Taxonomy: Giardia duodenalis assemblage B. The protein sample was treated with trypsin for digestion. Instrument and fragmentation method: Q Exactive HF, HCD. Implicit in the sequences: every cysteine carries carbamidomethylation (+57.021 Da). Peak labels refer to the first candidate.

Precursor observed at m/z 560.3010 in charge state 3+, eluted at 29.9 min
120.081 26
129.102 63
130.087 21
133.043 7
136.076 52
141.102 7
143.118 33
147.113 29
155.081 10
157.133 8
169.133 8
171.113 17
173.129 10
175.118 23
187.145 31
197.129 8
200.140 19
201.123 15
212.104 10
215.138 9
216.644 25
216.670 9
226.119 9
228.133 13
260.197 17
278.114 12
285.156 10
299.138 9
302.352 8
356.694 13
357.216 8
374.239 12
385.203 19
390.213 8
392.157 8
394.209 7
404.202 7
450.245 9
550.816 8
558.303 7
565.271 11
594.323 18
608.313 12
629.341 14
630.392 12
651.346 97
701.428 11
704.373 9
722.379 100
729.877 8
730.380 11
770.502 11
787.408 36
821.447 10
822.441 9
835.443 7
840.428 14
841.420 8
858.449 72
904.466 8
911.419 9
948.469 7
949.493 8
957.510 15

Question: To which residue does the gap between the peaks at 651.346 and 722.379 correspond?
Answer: The peaks are 71.033 apart, matching alanine (A) with residue mass 71.037.

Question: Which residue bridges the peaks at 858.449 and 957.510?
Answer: Gap: 99.061 | Match: valine (V) | Residue mass: 99.068

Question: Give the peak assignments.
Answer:
ion	m/z
y7	722.379
y6	651.346
b9	858.449
y1-18	129.102
immonium Y	136.076
b8	787.408
int. AV-28	143.118
y1	147.113
immonium F	120.081
y1-17	130.087
b8-18^2	385.203
int. NL-28	200.140
y5	594.323
y2	260.197
int. AV	171.113
b10	957.510
b6	629.341
b9-18	840.428
int. NL	228.133
b7-18^2	356.694
int. YN	278.114
y3	374.239
b7	730.380
y8	821.447
int. VAGG	285.156
int. NP	212.104
y3-17	357.216
b3	390.213
b9-17	841.420
y10	949.493
int. GGYN	392.157
b8^2	394.209
b5	558.303

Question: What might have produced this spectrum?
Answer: KFNPAATGAVAGGYNLK
Certainty: high

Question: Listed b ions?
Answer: b3, b5, b6, b7, b8, b9 and b10.